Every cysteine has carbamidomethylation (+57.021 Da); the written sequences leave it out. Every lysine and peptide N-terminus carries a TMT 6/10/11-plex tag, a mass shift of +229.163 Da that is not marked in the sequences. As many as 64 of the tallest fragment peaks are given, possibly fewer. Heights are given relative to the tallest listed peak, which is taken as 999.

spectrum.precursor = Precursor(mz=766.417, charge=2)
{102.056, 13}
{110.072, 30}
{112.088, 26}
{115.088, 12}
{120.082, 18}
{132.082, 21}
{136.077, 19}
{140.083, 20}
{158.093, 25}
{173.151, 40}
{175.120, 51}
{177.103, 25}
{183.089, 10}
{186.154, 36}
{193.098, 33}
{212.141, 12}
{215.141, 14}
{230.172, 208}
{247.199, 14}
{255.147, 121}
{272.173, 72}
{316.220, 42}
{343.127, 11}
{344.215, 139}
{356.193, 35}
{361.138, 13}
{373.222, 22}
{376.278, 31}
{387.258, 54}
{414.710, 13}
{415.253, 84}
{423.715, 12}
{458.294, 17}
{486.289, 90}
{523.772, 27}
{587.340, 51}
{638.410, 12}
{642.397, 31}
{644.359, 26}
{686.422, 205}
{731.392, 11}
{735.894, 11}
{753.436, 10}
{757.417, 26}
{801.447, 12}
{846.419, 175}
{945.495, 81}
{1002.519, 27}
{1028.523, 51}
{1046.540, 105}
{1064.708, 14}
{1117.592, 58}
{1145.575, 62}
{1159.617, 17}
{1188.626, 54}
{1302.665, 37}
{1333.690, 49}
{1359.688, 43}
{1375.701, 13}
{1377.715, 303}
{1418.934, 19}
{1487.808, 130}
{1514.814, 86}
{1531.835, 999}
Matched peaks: 175.12: y(1); 272.17: y(2); 373.22: y(3); 686.42: y(6); 801.45: y(7); 1117.59: y(11); 1188.63: y(12); 344.22: b(1); 415.25: b(2); 486.29: b(3); 587.34: b(4); 644.36: b(5); 731.39: b(6); 846.42: b(7); 945.50: b(8); 1046.54: b(9); 1159.62: b(10); 158.09: y(1)-NH3; 255.15: y(2)-NH3; 356.19: y(3)-NH3; 1028.52: b(9)-H2O; 316.22: a(1); 387.26: a(2); 458.29: a(3); 757.42: p-H2O++; 1531.84: p; 361.14: int(TGSD); 112.09: immonium R-NH3; 230.17: intact tag
Top hit: NAATGSDVTITPR
Conf.: 0.99
Could also be: -
Calculated mass: 1530.8205 Da | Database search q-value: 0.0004 | Residues whose order the peaks leave open: none

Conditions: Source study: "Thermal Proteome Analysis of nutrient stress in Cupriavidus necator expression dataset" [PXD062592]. Source species: Cupriavidus necator H16. Conditions of this sample: strain: H16; material: cells. The peptides result from digestion with trypsin. What were the spectra measured on? Q Exactive. Where isotope peaks gave a fragment's charge, it was converted to its singly charged m/z.